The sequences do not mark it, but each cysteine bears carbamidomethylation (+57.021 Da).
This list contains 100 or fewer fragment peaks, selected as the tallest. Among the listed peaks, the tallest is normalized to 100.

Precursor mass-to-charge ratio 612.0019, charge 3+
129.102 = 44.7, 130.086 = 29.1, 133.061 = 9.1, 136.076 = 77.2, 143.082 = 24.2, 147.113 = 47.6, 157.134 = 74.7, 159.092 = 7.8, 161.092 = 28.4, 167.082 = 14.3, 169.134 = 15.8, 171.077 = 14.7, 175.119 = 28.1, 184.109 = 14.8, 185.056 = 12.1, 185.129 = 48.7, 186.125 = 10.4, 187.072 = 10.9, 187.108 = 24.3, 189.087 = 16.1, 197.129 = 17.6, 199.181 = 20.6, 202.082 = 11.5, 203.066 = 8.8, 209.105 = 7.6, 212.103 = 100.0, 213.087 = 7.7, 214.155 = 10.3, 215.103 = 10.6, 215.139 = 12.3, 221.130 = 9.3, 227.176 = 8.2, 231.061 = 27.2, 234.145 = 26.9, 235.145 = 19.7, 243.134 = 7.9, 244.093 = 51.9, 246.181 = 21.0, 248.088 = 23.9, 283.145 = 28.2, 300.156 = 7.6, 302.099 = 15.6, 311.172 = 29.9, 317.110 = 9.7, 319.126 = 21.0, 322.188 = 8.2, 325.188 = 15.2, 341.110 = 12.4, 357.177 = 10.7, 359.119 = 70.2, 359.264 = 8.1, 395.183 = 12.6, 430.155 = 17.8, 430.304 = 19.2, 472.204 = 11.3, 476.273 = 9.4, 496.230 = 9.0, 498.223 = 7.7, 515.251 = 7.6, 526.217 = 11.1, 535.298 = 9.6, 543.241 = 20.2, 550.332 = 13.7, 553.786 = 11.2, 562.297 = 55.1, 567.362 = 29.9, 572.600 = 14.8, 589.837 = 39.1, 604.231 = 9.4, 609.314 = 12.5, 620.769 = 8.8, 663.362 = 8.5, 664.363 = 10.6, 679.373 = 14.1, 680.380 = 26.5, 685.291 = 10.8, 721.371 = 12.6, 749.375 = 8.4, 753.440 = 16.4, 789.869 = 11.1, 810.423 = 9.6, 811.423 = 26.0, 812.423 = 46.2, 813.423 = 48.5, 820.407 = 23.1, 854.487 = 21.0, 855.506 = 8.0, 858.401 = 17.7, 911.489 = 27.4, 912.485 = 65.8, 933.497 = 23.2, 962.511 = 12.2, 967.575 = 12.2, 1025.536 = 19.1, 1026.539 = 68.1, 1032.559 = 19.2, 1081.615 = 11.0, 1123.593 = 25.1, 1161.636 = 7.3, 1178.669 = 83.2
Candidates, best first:
1. IADDQLPNLTWHAIVK 99%
PTMs: none
Formula: C84H132N22O24
Calculated monoisotopic mass: 1832.9785 Da
Precursor error: +2.9 ppm
Backbone bonds with an ion: 13 of 15
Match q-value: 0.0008
Observed mass: 1832.984 Da
Order not shown by the fragments: I1-A2, D4-Q5
Matched peaks: 129.102 = y1-H2O+; 130.086 = y1-NH3+; 147.113 = y1+; 157.134 = a2+; 159.092 = imm W; 185.129 = b2+; 246.181 = y2+; 300.156 = b3+; 302.099 = internal-ADD; 322.188 = internal-HAI; 325.188 = internal-LPN; 357.177 = internal-DQL; 359.119 = internal-DDQ; 359.264 = y3+; 395.183 = internal-WHA; 430.155 = internal-ADDQ; 430.304 = y4+; 472.204 = internal-DDQL; 496.230 = internal-TWHA; 526.217 = b5-NH3+; 543.241 = b5+; 550.332 = y5-NH3+; 567.362 = y5+; 589.837 = y10++; 749.375 = internal-PNLTWH; 753.440 = y6+; 854.487 = y7+; 967.575 = y8+; 1081.615 = y9+; 1161.636 = y10-NH3+; 1178.669 = y10+

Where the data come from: Species in the dataset: Caenorhabditis elegans and Homo sapiens. The proteins were cleaved with trypsin. MS2 spectra: HCD, acquired on Q Exactive HF.